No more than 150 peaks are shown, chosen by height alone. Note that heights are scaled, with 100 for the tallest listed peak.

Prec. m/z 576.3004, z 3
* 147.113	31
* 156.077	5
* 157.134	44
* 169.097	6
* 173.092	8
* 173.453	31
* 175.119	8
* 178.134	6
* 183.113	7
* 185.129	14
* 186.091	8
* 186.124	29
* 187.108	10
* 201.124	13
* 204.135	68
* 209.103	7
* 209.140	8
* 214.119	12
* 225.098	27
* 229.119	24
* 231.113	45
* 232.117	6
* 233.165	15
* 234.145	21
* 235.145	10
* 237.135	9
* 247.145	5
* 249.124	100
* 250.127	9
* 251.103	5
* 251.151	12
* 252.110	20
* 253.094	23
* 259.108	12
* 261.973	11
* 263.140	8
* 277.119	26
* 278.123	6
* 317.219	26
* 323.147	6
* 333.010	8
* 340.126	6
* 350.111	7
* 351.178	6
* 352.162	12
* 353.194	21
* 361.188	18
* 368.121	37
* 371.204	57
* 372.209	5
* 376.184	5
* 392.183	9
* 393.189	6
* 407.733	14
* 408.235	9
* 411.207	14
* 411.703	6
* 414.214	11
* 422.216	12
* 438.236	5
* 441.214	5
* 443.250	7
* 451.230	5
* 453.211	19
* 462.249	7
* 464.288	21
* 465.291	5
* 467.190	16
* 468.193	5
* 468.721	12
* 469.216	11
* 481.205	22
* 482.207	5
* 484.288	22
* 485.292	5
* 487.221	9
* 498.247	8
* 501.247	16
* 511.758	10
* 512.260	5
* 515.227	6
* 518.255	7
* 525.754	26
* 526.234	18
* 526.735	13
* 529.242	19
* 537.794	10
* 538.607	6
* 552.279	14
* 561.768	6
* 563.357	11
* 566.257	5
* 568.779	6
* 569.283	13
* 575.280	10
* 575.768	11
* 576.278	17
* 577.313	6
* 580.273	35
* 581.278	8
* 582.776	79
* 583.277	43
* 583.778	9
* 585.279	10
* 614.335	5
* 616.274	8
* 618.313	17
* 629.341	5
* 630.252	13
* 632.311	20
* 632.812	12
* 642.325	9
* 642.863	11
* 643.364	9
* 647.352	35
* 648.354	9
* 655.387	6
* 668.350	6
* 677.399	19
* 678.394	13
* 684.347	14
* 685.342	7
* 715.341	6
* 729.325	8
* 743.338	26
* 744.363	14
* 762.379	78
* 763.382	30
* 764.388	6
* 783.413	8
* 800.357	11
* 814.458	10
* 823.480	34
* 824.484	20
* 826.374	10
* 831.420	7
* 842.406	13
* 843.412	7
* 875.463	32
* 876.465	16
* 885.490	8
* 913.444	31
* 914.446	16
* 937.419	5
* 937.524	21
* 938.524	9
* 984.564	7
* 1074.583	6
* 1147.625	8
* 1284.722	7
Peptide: IDDHVYVAHNVFIGK [confident]
Theoretical neutral mass: 1725.8839 Da
Peaks accounted for:
147.113,y1
204.135,y2
317.219,y3
464.288,y4
563.357,y5
677.399,y6
814.458,y7
407.733,y7(2+)
885.490,y8
443.250,y8(2+)
984.564,y9
1147.625,y10
538.607,y14(3+)
229.119,b2
481.205,b4
580.273,b5
743.338,b6
842.406,b7
913.444,b8
525.754,b9(2+)
582.776,b10(2+)
632.311,b11(2+)
186.124,y2-H2O
187.108,y2-NH3
201.124,a2
453.211,a4
552.279,a5
715.341,a6
323.147,internal AHN
351.178,internal HNV
352.162,internal DHV
361.188,internal NVF
368.121,internal DDH
422.216,internal VAHN
467.190,internal DDHV
498.247,internal HNVF
515.227,internal DHVY
408.235,y7(2+) isotope
465.291,y4 isotope
468.193,internal DDHV isotope
482.207,b4 isotope
581.278,b5 isotope
583.277,b10(2+) isotope
583.778,b10(2+) 2nd isotope
632.812,b11(2+) isotope
843.412,b7 isotope
914.446,b8 isotope
Apparently also in the isolation window: EFIDYLHSK (2+), giving y2 234.145, b2 277.119, y3 371.204, y4 484.288, y5 647.352, y6 762.379, y7 875.463

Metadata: Sample from Fusobacterium nucleatum subsp. nucleatum ATCC 23726. Recorded for this sample: strain: ATCC 23726; material: cells; genome: NZ_CP028109.1. Proteolysis was carried out with trypsin. Mass spectrometer: Orbitrap Fusion. Fragmentation method: HCD.